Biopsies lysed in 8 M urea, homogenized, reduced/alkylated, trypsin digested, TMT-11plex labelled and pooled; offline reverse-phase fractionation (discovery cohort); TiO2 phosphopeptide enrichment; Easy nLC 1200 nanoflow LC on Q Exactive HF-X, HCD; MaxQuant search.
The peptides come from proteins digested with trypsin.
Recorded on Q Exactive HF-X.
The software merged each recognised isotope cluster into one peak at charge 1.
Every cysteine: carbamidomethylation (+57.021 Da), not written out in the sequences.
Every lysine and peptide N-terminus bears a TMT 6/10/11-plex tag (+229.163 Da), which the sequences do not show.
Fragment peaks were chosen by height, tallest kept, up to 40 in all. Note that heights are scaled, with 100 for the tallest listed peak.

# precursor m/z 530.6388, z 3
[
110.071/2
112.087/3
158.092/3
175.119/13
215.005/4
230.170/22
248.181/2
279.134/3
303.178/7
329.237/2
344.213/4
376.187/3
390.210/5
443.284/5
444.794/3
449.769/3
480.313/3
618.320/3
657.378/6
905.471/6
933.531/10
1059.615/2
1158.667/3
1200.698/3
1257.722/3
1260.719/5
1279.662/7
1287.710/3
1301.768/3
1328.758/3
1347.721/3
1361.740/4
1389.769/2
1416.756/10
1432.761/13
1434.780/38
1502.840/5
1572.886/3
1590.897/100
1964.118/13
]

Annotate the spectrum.
y1 175.119
y4 390.210
y7 933.531
b1 344.213
b2 443.284
b4 657.378
b7 1200.698
b8 1257.722
b9 1328.758
y1-NH3 158.092
imm R-NH3 112.087
intact tag 230.170

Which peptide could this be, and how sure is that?
NVVDKGEGASR [high]

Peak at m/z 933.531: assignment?
m/z 933.531 is labelled y7, which refers to the last 7 residues (KGEGASR), charge 1+.